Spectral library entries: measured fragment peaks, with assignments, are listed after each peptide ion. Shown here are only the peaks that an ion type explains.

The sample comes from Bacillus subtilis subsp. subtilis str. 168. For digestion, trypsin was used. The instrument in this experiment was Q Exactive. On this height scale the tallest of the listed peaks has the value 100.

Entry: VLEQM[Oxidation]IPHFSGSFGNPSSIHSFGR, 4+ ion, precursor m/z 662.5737
[101.071,4] <Q immonium>
[102.055,6] <E immonium>
[110.072,17] <H immonium>
[120.081,43] <F immonium>
[175.119,7] <y(1)>
[185.165,100] <a(2)>
[201.123,4] <int SI>
[212.103,4] <int NP>
[213.160,38] <b(2)>
[215.139,13] <int LE-28>
[235.120,16] <int PH>
[240.098,5] <int EQ-18>
[243.135,9] <int LE>
[258.109,7] <int EQ>
[276.102,3] <int QM[Oxidation]>
[379.209,5] <y(3)>
[387.133,20] <int EQM[Oxidation]-18>
[405.147,6] <int EQM[Oxidation]>
[466.242,26] <y(4)>
[485.247,4] <y(9)-18^2+>
[518.228,4] <int LEQM[Oxidation]>
[579.787,4] <y(11)^2+>
[603.302,55] <y(5)>
[716.388,5] <y(6)>
[803.416,33] <y(7)>
[842.398,4] <y(16)^2+>
[890.450,3] <y(8)>
[987.503,97] <y(9)>
[1158.564,4] <y(11)>
[1899.894,6] <y(18)-18>
[1917.901,31] <y(18)>
Confidence: confident, 99%

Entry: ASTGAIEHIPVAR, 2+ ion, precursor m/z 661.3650
[159.076,20] <b(2)>
[175.120,20] <y(1)>
[442.278,100] <y(4)>
[555.361,18] <y(5)>
[692.423,46] <y(6)>
[821.467,53] <y(7)>
[934.548,21] <y(8)>
Confidence: confident, 99%

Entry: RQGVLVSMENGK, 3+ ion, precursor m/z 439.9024
[102.055,7] <E immonium>
[104.053,8] <M immonium>
[129.102,34] <y(1)-18>
[130.086,7] <y(1)-17>
[147.113,19] <y(1)>
[186.123,4] <y(2)-18>
[187.108,7] <y(2)-17>
[191.085,17] <int SM-28>
[204.135,15] <y(2)>
[219.079,9] <int SM>
[244.094,3] <int EN>
[285.164,4] <b(2)>
[301.152,5] <y(3)-17>
[318.178,28] <y(3)>
[342.189,18] <b(3)>
[348.123,5] <int SME>
[429.210,10] <y(4)-18>
[430.199,5] <y(4)-17>
[447.220,20] <y(4)>
[526.346,48] <a(5)>
[554.341,100] <b(5)>
[578.260,13] <y(5)>
[625.414,6] <a(6)>
[648.267,3] <y(6)-17>
[653.409,8] <b(6)>
[665.292,56] <y(6)>
[764.356,9] <y(7)>
Confidence: confident, 99%